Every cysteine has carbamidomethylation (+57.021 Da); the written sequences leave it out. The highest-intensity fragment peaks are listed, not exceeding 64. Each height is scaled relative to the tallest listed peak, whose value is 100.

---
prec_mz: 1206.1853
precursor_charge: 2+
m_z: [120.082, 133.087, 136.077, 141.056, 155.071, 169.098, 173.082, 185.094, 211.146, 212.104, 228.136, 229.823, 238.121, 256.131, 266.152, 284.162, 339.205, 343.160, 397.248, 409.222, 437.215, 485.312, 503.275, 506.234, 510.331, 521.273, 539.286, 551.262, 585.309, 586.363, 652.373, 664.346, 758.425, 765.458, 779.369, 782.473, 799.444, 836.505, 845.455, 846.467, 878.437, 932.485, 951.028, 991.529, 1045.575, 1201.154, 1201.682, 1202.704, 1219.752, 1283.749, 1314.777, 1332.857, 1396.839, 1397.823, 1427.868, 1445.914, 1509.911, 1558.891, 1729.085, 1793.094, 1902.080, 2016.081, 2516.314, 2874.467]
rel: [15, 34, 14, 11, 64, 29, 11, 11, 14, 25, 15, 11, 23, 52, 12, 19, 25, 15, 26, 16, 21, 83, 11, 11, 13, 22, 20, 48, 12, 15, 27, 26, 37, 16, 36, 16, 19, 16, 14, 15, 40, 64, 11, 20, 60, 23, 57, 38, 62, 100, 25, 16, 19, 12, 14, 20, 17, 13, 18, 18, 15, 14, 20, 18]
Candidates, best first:
1. YSLPASPSVILPIQVM[Oxidation]LTPLQK (probable, 90%)
Calculated mass: 2410.3546 Da
Protein match: RAD50-interacting protein 1 (RINT1, Q6NUQ1)
Taxon: Homo sapiens
Neutral mass: 2410.356 Da
Peak labels: 136.08 Imm-Y; 485.31 y(4); 586.36 y(5); 846.47 y(7); 1219.75 y(11)-CH4SO; 1283.75 y(11); 1396.84 y(12); 1445.91 y(13)-CH4SO; 1509.91 y(13); 1729.09 y(16)-CH4SO; 1793.09 y(16)

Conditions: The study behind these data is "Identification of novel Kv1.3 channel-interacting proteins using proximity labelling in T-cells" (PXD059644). The sample is from Homo sapiens. Experimental condition: strain: Jurkat clone E6-1; material: cells; medium: RPMI-1640 with 10% FBS. Cleavage enzyme: trypsin. Instrument = Q Exactive. Where isotope peaks gave a fragment's charge, it was converted to its singly charged m/z.